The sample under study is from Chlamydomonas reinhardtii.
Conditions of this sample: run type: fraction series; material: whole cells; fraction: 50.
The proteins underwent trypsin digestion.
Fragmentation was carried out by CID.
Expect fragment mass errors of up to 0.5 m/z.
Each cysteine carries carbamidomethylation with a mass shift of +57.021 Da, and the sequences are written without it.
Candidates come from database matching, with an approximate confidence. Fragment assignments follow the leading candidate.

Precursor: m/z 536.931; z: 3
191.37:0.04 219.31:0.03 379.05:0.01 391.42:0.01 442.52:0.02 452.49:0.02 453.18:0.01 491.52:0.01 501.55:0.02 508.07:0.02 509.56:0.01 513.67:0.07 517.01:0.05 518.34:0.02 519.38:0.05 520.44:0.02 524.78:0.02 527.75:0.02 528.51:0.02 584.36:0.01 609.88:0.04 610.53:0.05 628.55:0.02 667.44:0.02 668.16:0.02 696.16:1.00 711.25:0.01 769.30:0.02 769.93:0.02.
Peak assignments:
191.37 a2+
219.31 b2+
442.52 y4+
452.49 y8++
513.67 y13+++
517.01 y9++
609.88 y10++
628.55 y6+
667.44 y11++
696.16 y12++
What it could be:
#1 AFGDWEFKGEGLPR (99%)
PTMs: none
Calculated monoisotopic mass: 1607.7732 Da
Intensity explained: 78%
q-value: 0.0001
Source protein: protein-serine/threonine phosphatase (CHLRE_04g218150v5, A0A2K3DU16)
Location: 290-303
Organism: Chlamydomonas reinhardtii
Order not shown by the fragments: F7-K8, G9-E10, G11-R14